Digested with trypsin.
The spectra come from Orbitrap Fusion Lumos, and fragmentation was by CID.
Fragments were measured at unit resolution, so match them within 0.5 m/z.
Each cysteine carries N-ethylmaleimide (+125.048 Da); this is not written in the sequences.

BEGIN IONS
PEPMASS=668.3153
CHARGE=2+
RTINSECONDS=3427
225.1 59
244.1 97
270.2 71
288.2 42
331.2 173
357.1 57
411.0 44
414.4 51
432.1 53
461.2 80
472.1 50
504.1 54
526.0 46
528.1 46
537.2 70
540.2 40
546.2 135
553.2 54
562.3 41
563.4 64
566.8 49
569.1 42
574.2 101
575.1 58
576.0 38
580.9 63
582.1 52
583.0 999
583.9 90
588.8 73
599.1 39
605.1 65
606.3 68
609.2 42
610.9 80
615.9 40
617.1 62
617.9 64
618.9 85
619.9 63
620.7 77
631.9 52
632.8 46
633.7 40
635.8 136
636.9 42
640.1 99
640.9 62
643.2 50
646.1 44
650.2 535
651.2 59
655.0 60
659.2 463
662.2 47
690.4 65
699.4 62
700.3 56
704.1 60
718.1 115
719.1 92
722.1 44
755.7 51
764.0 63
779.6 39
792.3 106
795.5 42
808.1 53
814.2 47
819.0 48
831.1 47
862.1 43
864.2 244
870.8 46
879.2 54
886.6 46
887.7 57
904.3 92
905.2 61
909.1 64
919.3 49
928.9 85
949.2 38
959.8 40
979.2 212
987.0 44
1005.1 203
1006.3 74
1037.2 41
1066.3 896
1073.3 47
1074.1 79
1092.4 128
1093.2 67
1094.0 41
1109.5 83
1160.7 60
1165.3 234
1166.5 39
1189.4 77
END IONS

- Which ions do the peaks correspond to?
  {"y2": 244.1, "y3": 331.2, "b4": 357.1, "y4": 432.1, "b5": 472.1, "y10-H2O^2": 574.2, "y10^2": 583.0, "y11^2": 640.1, "p-H2O^2": 659.2, "y7": 864.2, "b8": 904.3, "b8 isotope": 905.2, "y8": 979.2, "b9": 1005.1, "b9 isotope": 1006.3, "y9": 1066.3, "b10": 1092.4, "b10 isotope": 1093.2, "y10": 1165.3, "y10 isotope": 1166.5, "b11": 1189.4}

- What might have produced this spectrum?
  GIVSDCGFTSPK
Certainty: 99%

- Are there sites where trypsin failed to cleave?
  No, none.

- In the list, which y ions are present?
  y2, y3, y4, y7, y8, y9, y10 and y11.

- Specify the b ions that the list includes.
  b4, b5, b8, b9, b10 and b11.